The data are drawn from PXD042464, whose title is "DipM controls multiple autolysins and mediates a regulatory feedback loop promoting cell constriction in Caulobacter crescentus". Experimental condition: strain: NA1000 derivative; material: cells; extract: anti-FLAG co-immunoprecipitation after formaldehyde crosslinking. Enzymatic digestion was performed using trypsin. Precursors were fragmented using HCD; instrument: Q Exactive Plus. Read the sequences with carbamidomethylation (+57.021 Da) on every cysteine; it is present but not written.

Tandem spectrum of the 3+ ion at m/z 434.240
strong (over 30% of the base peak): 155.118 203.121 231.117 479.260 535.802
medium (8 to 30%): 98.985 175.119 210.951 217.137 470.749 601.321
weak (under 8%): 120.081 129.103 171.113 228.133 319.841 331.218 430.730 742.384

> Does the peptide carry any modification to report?
Modifications to report: none.

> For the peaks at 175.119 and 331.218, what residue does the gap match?
The interval measures 156.099 and matches arginine (R), residue mass 156.101.

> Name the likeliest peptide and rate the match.
VMLPTLGEERR (prob. 99%)

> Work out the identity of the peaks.
175.119 -> y(1) | 331.218 -> y(2) | 430.730 -> y(7)++ | 479.260 -> y(8)++ | 319.841 -> y(8)+++ | 535.802 -> y(9)++ | 601.321 -> y(10)++ | 231.117 -> b(2) | 742.384 -> y(6)-NH3 | 470.749 -> y(8)-NH3++ | 203.121 -> a(2) | 171.113 -> int LG